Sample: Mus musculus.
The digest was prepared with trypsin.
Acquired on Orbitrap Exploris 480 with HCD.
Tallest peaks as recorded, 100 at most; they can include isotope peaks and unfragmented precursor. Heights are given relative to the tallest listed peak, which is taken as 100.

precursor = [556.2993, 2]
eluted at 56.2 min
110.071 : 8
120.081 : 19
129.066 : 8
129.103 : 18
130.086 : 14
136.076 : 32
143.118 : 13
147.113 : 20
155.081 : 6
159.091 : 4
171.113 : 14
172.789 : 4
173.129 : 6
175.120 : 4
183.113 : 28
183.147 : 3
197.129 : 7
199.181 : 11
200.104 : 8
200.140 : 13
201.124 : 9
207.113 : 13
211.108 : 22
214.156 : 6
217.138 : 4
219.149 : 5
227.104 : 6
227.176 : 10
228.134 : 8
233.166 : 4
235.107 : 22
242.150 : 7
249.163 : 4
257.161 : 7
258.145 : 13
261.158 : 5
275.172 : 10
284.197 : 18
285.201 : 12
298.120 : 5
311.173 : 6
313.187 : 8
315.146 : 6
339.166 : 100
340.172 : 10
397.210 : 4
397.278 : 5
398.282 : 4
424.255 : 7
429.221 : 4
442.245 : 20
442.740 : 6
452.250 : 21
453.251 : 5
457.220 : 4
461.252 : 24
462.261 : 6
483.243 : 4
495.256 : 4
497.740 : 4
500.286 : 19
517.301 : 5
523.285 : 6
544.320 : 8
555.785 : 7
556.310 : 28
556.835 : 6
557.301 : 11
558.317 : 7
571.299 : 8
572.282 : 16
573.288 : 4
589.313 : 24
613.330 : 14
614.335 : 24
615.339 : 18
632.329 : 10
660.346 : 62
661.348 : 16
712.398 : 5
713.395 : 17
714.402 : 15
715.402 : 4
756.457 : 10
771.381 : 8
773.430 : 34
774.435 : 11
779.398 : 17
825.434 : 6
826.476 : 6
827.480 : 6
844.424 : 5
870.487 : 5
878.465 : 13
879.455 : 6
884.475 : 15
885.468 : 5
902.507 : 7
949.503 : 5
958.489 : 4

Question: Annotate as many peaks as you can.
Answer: [(147.113, "y1"), (275.172, "y2"), (461.252, "y3"), (589.313, "y4"), (660.346, "y5"), (773.430, "y6"), (211.108, "b2"), (339.166, "b3"), (452.250, "b4"), (523.285, "b5"), (129.103, "y1-H2O"), (130.086, "y1-NH3"), (257.161, "y2-H2O"), (258.145, "y2-NH3"), (571.299, "y4-H2O"), (572.282, "y4-NH3"), (442.740, "y7-NH3^2"), (183.113, "a2"), (311.173, "a3"), (424.255, "a4"), (200.104, "internal AQ"), (200.140, "internal VQ-CO"), (214.156, "internal QL-CO"), (228.134, "internal VQ"), (242.150, "internal QL"), (313.187, "internal QLA"), (315.146, "internal QW"), (159.091, "W immonium"), (340.172, "b3 M+1"), (453.251, "b4 M+1"), (573.288, "y4-NH3 M+1"), (661.348, "y5 M+1"), (774.435, "y6 M+1")]

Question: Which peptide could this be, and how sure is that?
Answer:
#1 [Gln->pyro-Glu]-QVQLAQWQK (prob. 99%)
Another precursor seems to contribute: GILLVGPPGTGK, charge 2, m/z 554.84; its peaks: b2 171.113, b3 284.197, y6 556.310, y7 613.330, y8 712.398